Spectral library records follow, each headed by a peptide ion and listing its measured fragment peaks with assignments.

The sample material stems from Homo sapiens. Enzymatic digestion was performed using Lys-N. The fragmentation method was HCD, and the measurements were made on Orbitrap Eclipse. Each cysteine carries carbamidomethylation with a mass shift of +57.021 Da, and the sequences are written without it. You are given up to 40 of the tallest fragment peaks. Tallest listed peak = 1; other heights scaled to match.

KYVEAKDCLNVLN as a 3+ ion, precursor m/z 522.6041
```
(120.08 0.26)
(127.09 0.08)
(129.10 1.00)
(132.10 0.16)
(133.04 0.33) (immonium C(cam))
(133.06 0.75) (y1)
(136.08 0.19) (immonium Y)
(170.59 0.05)
(183.15 0.06)
(185.16 0.07)
(229.02 0.21)
(246.15 0.11) (y2)
(274.12 0.09)
(289.13 0.12)
(292.13 0.11)
(355.10 0.05)
(391.23 0.09) (b3)
(497.73 0.07) (b8(2+))
(502.26 0.06) (b4-H2O)
(519.78 0.06)
(551.76 0.07)
(580.27 0.13)
(580.77 0.16)
(591.30 0.08) (b5)
(597.80 0.08)
(602.79 0.13) (b10-NH3(2+))
(611.31 0.10) (b10(2+))
(622.82 0.08)
(623.31 0.17)
(637.31 0.20)
(638.33 0.06)
(646.83 0.10)
(718.38 0.08)
(871.40 0.08)
(956.48 0.10)
(984.49 0.09)
(985.48 0.11)
```
Confidence: 0.99

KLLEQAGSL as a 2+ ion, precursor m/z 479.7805
```
(120.08 0.35)
(129.10 1.00)
(130.09 0.12)
(132.10 0.53) (y1)
(136.08 0.14)
(141.10 0.06)
(145.06 0.09)
(147.11 0.09)
(173.13 0.09)
(175.12 0.11)
(197.16 0.17)
(201.12 0.11) (y2-H2O)
(219.13 0.26) (y2)
(229.04 0.15)
(242.19 0.09) (b2)
(258.14 0.13) (y3-H2O)
(260.20 0.10)
(329.18 0.07) (y4-H2O)
(337.26 0.07) (b3-H2O)
(355.27 0.11) (b3)
(359.19 0.16)
(385.23 0.12)
(457.26 0.15)
(484.31 0.10) (b4)
(535.04 0.07)
(535.29 0.08)
(542.79 0.06)
(595.34 0.09) (b5-NH3)
(603.36 0.09)
(612.37 0.23) (b5)
(664.37 0.06)
(683.40 0.08) (b6)
(698.44 0.07)
(716.45 0.30)
(732.43 0.09)
(740.43 0.18) (b7)
(809.45 0.13) (b8-H2O)
(827.45 0.20) (b8)
(829.53 0.11)
(830.55 0.07)
```
Confidence: 0.99